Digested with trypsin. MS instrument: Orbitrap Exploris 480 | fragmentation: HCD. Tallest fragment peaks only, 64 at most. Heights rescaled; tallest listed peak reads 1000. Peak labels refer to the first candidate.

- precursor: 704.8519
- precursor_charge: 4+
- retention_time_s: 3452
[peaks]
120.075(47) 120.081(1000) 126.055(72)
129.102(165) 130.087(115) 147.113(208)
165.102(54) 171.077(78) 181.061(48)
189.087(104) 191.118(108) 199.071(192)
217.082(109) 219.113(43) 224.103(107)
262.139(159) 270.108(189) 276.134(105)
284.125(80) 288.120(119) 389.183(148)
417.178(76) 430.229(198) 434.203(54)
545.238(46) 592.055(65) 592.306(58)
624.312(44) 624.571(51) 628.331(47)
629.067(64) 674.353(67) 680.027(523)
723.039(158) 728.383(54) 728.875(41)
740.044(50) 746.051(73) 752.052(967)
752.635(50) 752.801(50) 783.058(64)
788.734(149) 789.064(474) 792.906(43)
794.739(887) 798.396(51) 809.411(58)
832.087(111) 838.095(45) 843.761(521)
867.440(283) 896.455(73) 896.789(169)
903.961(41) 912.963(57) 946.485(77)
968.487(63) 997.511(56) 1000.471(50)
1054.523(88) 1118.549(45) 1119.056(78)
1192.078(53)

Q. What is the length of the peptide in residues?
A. Residue count: 26.

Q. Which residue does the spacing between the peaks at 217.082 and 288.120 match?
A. The interval measures 71.038 and matches alanine (A), residue mass 71.037.

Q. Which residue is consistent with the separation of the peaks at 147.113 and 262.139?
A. It works out to 115.026, which fits aspartate (D) (residue mass 115.027).

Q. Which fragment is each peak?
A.
147.113,y1+
262.139,y2+
430.229,y4+
1000.471,y10+
728.383,y14++
792.906,y15++
680.027,y19+++
723.039,y20+++
752.052,y21+++
794.739,y22+++
843.761,y23+++
867.440,y24+++
896.455,y25+++
217.082,b2+
288.120,b3+
129.102,y1-H2O+
130.087,y1-NH3+
1119.056,y21-NH3++
199.071,b2-H2O+
270.108,b3-H2O+
417.178,b4-H2O+
545.238,b5-H2O+
968.487,b17-H2O++
189.087,a2+
191.118,internal AF-CO
219.113,internal AF
276.134,internal FQ
284.125,internal PAD
434.203,internal SAFQ
120.081,imm(F)
896.789,y25+++ isotope

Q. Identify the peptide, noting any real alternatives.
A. ESAFQSEPRISESLVRHASTSSPADK (0.99)